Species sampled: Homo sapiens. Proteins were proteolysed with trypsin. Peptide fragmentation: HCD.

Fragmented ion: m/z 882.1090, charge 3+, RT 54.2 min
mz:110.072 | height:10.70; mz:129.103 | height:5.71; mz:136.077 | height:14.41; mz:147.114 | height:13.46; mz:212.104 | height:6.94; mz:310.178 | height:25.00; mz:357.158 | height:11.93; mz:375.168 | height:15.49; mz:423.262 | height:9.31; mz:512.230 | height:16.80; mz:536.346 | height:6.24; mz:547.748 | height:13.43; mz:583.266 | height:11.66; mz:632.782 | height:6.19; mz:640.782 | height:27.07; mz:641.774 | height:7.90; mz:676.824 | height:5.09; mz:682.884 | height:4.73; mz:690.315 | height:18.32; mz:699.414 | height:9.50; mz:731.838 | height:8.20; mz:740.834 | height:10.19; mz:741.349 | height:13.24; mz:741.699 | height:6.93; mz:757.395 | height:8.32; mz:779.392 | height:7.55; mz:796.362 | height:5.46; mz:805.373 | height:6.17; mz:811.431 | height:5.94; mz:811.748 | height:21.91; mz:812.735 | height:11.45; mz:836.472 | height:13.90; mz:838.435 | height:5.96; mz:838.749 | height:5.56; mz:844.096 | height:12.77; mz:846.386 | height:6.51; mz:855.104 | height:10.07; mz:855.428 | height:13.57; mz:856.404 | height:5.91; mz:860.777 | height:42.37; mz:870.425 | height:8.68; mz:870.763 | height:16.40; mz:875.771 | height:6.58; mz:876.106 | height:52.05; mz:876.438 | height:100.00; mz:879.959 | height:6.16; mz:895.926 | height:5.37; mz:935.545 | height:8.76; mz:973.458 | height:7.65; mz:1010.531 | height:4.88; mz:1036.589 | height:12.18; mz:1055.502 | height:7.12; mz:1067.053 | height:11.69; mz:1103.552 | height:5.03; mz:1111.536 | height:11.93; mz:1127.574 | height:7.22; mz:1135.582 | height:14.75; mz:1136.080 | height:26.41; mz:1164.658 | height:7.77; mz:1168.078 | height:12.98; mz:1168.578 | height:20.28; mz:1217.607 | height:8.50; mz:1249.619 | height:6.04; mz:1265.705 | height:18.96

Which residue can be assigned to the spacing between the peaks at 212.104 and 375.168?
Here the gap is 163.064, a match for tyrosine (Y) with its residue mass of 163.063.

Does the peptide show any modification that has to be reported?
Yes, it carries oxidation on M7.

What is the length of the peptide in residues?
A total of 22 residues.

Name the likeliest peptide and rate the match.
NPYHNLM[Oxidation]HAADVTQTVHYLLYK (0.99)

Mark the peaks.
110.07 = immonium H, 129.10 = y(1)-H2O, 136.08 = immonium Y, 147.11 = y(1), 212.10 = b(2), 310.18 = y(2), 357.16 = b(3)-H2O, 375.17 = b(3), 423.26 = y(3), 512.23 = b(4), 536.35 = y(4), 547.75 = b(9)^2, 583.27 = b(10)^2, 640.78 = b(11)^2, 682.88 = y(11)^2, 690.32 = b(12)^2, 699.41 = y(5), 731.84 = b(13)-H2O^2, 740.83 = b(13)^2, 796.36 = b(14)-NH3^2, 811.43 = y(14)^2, 811.75 = y(20)^3, 836.47 = y(6), 844.10 = y(21)^3, 846.39 = b(15)-H2O^2, 860.78 = parent-CH4SO^3, 876.11 = parent-H2O^3, 876.44 = parent-NH3^3, 879.96 = y(15)^2, 895.93 = b(16)-H2O^2, 935.55 = y(7), 973.46 = b(17)^2, 1036.59 = y(8), 1067.05 = y(18)^2, 1111.54 = b(19)^2, 1135.58 = y(19)^2, 1136.08 = y(19)^2 iso1, 1164.66 = y(9), 1168.08 = b(20)^2, 1168.58 = b(20)^2 iso1, 1249.62 = b(21)^2, 1265.71 = y(10)